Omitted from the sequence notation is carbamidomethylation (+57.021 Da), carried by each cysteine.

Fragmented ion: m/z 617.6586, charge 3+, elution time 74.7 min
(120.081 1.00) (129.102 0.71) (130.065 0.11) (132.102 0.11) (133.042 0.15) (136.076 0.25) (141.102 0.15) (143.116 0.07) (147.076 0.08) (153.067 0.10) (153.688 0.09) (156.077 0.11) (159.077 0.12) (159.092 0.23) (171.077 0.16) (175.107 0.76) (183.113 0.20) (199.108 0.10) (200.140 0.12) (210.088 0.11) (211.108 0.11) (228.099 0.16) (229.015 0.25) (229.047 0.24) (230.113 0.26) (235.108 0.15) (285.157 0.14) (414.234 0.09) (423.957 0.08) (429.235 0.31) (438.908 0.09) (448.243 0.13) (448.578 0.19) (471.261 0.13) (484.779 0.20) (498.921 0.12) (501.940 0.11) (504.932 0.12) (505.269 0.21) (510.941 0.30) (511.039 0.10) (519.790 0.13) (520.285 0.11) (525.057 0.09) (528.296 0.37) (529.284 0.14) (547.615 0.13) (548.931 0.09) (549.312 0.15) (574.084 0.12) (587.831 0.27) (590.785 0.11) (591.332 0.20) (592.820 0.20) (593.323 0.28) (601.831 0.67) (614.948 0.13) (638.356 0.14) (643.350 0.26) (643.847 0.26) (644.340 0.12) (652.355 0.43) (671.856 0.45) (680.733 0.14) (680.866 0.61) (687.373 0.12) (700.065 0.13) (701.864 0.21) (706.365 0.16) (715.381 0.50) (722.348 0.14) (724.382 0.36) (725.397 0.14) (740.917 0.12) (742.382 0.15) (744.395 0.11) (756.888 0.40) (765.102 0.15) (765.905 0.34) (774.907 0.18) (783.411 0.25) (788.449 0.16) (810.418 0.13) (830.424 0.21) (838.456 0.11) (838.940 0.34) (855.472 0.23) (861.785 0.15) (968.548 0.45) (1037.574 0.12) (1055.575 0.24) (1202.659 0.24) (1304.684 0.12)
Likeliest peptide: KDERVNLLSFTGSTQVG - very high
Modified residues: none | Formula: C79H131N23O28 | Theoretical neutral mass: 1849.9534 Da | Protein match: Alpha-aminoadipic semialdehyde dehydrogenase (ALDH7A1, P49419) | Protein's organism: Homo sapiens | Precursor neutral mass: 1849.954 Da | Order taken from the database: K1-N6, V16-G17
Fragment ions: 120.08: F immonium, 159.08: internal-TG, 175.11: y2, 230.11: internal-TQ, 235.11: internal-SF, 285.16: y3-H2O, 484.78: b8++, 519.79: b9-NH3++, 528.30: b9++, 592.82: b10-H2O++, 593.32: b10-NH3++, 601.83: b10++, 643.35: b11-H2O++, 643.85: b11-NH3++, 652.36: b11++, 671.86: b12-H2O++, 680.87: b12++, 715.38: b13-H2O++, 724.38: b13++, 742.38: b6, 765.91: b14-H2O++, 774.91: b14++, 830.42: b15-NH3++, 838.46: b7-NH3, 838.94: b15++, 855.47: b7, 968.55: b8, 1037.57: b9-H2O, 1055.58: b9, 1202.66: b10, 1304.68: y13-H2O

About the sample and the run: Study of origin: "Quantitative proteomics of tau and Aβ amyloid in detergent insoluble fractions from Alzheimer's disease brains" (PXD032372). The sample material stems from Homo sapiens. Sample conditions: material: frontal cortex; clinical group: Alzheimer's disease. The proteins were cleaved with Lys-N. Spectra from Orbitrap Eclipse, fragmentation method HCD.